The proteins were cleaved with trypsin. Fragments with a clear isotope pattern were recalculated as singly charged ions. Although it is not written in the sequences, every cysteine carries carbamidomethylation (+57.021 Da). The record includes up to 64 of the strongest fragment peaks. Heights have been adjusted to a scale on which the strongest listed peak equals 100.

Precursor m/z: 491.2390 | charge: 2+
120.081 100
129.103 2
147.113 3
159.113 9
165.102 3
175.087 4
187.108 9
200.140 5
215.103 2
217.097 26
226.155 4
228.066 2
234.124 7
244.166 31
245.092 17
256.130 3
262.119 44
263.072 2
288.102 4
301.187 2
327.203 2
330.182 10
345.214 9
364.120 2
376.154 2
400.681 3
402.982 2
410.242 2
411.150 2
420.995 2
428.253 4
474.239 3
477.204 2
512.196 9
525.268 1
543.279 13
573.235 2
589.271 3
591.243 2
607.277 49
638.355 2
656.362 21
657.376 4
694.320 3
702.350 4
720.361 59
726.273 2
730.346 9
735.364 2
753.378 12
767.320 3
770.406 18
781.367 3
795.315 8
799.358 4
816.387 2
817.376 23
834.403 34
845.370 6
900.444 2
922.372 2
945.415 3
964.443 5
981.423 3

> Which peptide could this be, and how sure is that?
FNIDM[Oxidation]TPK
Conf.: very strong, 99%
Alternative assignments: none

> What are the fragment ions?
- imm(F), 120.081
- y1-H2O, 129.103
- y1, 147.113
- y2-H2O, 226.155
- a2, 234.124
- y2, 244.166
- b2-NH3, 245.092
- b2, 262.119
- DM[Oxidation] internal, 263.072
- y3-H2O, 327.203
- y3, 345.214
- DM[Oxidation]T internal, 364.120
- IDM[Oxidation] internal, 376.154
- y4-CH4SO, 428.253
- y4-H2O, 474.239
- IDM[Oxidation]T internal, 477.204
- y5-CH4SO, 543.279
- y5-H2O, 589.271
- y5, 607.277
- y6-CH4SO, 656.362
- y6-H2O, 702.350
- y6, 720.361
- y7-CH4SO, 770.406
- y7-H2O, 816.387
- y7-NH3, 817.376
- y7, 834.403

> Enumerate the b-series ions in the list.
b2.